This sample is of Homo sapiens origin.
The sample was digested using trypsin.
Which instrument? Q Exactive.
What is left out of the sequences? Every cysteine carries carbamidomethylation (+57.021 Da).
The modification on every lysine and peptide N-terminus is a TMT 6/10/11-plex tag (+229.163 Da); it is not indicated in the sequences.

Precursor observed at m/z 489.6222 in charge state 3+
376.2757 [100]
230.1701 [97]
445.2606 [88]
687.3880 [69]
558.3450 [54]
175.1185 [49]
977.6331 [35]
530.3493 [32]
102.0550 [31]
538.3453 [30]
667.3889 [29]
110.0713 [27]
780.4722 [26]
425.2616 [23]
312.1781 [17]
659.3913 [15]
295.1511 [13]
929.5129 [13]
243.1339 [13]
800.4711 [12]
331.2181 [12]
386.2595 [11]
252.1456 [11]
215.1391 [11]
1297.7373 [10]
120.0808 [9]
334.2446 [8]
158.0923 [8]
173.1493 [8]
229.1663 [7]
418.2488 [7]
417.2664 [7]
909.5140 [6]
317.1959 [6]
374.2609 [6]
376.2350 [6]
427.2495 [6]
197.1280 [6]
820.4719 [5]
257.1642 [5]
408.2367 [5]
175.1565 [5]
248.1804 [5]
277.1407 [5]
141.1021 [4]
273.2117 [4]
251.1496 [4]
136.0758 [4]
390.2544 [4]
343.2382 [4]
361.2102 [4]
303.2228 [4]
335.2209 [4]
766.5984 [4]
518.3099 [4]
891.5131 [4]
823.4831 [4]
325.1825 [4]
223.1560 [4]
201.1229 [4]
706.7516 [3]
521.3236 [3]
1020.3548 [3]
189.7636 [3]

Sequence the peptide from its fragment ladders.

From precursor m/z 489.6222 and charge 3+, the neutral mass comes to 1465.845 Da.

The y ladder begins at 19.018 (water plus a proton) and is read from the C-terminus:
y1 175.1185: +156.1007 = R
y2 312.1781: +137.0596 = H
y3 425.2616: +113.0835 = L/I
y4 538.3453: +113.0837 = L/I
y5 667.3889: +129.0436 = E
y6 780.4722: +113.0833 = L/I
y7 909.5140: +129.0418 = E
Mass difference, last y ion to MH+: 557.34 = a gap that this step does not resolve

b ladder (N-terminus first), start = proton (1.007):
b1 331.2181: +330.2108 = T with the terminal +229.16
b2 445.2606: +114.0425 = N
b3 558.3450: +113.0844 = L/I
b4 687.3880: +129.0430 = E
b5 800.4711: +113.0831 = L/I
b6 929.5129: +129.0418 = E

Match = TNLELELIHR, mass (calc.) = 1465.846 Da. These steps cannot tell L from I.

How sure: confident
Annotation: 175.1185 y1 | 312.1781 y2 | 425.2616 y3 | 538.3453 y4 | 667.3889 y5 | 780.4722 y6 | 909.5140 y7 | 331.2181 b1 | 445.2606 b2 | 558.3450 b3 | 687.3880 b4 | 800.4711 b5 | 929.5129 b6 | 158.0923 y1-NH3 | 295.1511 y2-NH3 | 408.2367 y3-NH3 | 521.3236 y4-NH3 | 427.2495 b2-H2O | 303.2228 a1 | 417.2664 a2 | 530.3493 a3 | 659.3913 a4 | 215.1391 int(LE-CO) | 223.1560 int(IH-CO) | 243.1339 int(LE) | 251.1496 int(IH) | 102.0550 E immonium | 110.0713 H immonium | 230.1701 whole tag